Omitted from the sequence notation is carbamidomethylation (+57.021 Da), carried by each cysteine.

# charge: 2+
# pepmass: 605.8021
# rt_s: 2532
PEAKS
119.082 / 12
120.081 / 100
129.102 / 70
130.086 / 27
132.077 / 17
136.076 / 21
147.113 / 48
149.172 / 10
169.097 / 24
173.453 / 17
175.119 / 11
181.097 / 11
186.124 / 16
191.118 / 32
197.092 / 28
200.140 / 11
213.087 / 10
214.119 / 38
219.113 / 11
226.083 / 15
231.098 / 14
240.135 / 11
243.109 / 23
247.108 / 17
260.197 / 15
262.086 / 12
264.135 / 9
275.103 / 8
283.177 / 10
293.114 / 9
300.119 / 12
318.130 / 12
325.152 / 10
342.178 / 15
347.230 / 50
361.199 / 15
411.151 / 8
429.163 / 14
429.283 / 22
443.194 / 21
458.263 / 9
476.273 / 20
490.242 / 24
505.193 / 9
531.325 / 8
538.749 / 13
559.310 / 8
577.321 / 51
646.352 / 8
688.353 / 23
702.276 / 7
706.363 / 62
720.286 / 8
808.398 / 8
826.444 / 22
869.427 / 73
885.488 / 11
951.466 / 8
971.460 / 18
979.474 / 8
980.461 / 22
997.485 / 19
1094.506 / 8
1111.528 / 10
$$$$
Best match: VNQYETESIK
Assignment confidence: almost certain, 99%
Modified residues: none
Elemental formula: C52H83N13O20
Monoisotopic mass: 1209.5877 Da
Intensity explained: 59%
Cleavages seen: 9 of 9
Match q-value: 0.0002
From protein: tRNA methylthiotransferase YqeV (yqeV, D5RD62)
Organism: Fusobacterium nucleatum
Observed mass: 1209.590 Da
Order taken from the database: none
Fragment annotation: 129.102 -> y1-H2O; 130.086 -> y1-NH3; 136.076 -> immonium Y; 147.113 -> y1; 186.124 -> a2; 197.092 -> b2-NH3; 213.087 -> internal ET-H2O; 214.119 -> b2; 231.098 -> internal ET; 243.109 -> internal NQ; 260.197 -> y2; 275.103 -> internal YE-H2O; 293.114 -> internal YE; 300.119 -> internal TES-H2O; 318.130 -> internal TES; 325.152 -> b3-NH3; 342.178 -> b3; 347.230 -> y3; 458.263 -> y4-H2O; 476.273 -> y4; 490.242 -> y8-H2O(2+); 559.310 -> y5-H2O; 577.321 -> y5; 688.353 -> y6-H2O; 706.363 -> y6; 869.427 -> y7; 979.474 -> y8-H2O; 980.461 -> y8-NH3; 997.485 -> y8; 1094.506 -> y9-NH3; 1111.528 -> y9

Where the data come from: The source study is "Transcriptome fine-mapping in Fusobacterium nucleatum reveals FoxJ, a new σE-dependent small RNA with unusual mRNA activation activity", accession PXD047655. The sample originates from Fusobacterium nucleatum subsp. nucleatum ATCC 23726. Sample details: strain: ATCC 23726; material: cells; genome: NZ_CP028109.1. The protease here was trypsin. Mass spectrometer: Orbitrap Fusion. Fragmentation method: HCD.